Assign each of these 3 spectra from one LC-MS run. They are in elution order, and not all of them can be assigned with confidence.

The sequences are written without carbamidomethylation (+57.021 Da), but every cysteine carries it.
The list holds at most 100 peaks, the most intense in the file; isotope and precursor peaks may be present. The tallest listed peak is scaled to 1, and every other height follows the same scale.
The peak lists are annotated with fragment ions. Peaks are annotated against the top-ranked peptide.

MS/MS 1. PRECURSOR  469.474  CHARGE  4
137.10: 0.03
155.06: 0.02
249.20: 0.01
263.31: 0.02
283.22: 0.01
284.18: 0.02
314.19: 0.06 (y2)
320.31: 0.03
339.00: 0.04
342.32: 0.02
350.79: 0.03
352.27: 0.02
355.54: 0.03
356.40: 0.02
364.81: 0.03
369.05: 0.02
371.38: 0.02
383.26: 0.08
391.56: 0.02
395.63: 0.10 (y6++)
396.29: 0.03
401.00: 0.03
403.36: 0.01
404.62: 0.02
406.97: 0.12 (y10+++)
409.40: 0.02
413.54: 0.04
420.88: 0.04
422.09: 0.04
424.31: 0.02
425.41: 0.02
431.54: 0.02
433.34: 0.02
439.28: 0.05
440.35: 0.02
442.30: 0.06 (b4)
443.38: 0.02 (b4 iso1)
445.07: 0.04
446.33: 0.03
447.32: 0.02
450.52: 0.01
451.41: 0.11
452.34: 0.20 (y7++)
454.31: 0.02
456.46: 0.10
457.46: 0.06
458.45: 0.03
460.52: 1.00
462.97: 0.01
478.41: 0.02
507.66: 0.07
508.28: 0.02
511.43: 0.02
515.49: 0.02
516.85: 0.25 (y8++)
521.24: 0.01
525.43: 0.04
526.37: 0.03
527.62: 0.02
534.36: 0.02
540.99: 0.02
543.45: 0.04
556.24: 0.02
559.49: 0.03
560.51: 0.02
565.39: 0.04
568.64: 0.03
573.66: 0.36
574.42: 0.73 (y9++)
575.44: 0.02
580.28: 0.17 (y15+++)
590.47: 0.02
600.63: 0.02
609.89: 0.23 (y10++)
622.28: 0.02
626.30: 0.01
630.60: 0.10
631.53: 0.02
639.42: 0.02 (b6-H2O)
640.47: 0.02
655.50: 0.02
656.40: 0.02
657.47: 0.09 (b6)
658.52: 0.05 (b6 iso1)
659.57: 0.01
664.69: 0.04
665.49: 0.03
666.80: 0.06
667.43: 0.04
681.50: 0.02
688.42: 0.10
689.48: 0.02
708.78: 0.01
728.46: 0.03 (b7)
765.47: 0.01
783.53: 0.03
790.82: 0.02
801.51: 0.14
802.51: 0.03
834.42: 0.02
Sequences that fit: {"K(+8)TGFTNADELSHHDER(+10)": "near certain"}

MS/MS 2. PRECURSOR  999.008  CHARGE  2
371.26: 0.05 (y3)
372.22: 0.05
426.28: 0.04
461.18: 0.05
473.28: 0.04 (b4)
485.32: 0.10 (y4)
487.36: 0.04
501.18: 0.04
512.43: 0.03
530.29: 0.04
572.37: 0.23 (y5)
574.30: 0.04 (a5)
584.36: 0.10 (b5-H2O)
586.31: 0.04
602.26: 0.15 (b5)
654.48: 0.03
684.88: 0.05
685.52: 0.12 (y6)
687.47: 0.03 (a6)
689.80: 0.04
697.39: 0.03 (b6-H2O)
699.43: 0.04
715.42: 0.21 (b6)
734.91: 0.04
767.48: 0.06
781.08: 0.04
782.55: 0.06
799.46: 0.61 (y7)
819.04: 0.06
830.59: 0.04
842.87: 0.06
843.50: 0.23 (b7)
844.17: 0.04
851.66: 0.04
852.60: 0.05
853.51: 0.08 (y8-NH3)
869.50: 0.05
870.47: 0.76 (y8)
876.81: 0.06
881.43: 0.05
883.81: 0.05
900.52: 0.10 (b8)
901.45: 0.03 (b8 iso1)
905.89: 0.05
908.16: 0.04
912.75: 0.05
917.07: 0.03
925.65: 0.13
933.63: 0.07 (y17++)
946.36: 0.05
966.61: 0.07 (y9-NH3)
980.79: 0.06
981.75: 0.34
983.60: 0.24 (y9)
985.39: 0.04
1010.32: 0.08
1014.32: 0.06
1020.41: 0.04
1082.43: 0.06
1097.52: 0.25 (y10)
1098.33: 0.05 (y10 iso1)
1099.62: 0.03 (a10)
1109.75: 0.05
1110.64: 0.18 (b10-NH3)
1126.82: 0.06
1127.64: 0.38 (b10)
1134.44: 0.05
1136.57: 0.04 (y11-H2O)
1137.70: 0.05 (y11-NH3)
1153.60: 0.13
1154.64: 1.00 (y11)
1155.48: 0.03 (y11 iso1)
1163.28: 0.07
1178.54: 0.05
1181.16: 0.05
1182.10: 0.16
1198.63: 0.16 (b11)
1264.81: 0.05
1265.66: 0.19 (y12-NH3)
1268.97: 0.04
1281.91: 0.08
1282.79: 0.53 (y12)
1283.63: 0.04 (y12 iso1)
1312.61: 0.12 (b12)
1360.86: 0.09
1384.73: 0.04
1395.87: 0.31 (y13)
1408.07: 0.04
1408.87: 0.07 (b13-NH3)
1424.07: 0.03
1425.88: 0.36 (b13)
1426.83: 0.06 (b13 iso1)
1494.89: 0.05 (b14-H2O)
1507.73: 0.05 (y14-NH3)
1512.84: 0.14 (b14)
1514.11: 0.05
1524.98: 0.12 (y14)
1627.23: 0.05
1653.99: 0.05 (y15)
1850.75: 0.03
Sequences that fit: {"MIVEEIQGNIANLSNSEK(+8)": "near certain"}

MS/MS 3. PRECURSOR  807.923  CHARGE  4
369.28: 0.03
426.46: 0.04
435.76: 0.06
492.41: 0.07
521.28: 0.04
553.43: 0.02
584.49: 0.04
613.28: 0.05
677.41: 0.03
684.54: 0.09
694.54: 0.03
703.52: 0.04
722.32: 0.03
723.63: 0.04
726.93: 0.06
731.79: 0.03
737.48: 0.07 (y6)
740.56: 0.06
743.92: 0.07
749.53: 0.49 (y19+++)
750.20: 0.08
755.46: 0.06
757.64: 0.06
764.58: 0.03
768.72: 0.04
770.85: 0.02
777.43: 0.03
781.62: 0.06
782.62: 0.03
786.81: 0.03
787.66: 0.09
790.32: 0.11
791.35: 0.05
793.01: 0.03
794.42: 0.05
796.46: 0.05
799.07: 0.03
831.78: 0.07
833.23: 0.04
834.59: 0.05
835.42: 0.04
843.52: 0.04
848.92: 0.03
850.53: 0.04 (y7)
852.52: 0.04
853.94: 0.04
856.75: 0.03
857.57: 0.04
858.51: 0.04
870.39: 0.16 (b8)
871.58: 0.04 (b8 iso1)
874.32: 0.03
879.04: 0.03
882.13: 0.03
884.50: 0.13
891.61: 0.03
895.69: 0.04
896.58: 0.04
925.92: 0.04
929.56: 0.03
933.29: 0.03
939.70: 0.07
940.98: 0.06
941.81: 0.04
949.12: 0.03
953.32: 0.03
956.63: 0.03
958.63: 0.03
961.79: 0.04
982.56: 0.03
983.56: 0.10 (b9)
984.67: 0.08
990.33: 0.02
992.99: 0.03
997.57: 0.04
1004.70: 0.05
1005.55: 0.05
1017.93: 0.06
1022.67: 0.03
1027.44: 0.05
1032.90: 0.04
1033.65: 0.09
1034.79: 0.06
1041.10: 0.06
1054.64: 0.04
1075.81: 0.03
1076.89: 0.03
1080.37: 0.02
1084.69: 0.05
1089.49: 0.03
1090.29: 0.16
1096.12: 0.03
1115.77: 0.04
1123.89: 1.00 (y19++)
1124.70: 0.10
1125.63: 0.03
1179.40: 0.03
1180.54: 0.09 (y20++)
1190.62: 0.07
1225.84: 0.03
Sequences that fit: {"QADVIMVLLPDEIQGDVYK(+8)NEIEPNLEK(+8)": "likely"}

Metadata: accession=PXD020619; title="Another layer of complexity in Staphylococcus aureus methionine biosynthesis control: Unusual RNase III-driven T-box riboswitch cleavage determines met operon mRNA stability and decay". Taxon: Staphylococcus aureus subsp. aureus str. Newman. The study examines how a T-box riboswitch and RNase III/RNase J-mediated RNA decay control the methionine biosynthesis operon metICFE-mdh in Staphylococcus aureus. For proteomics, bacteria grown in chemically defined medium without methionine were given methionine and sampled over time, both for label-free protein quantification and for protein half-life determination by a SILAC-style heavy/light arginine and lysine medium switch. The proteins underwent trypsin digestion. Tandem mass spectra were obtained by CID. MS2 resolution: low (0.5 m/z tolerance).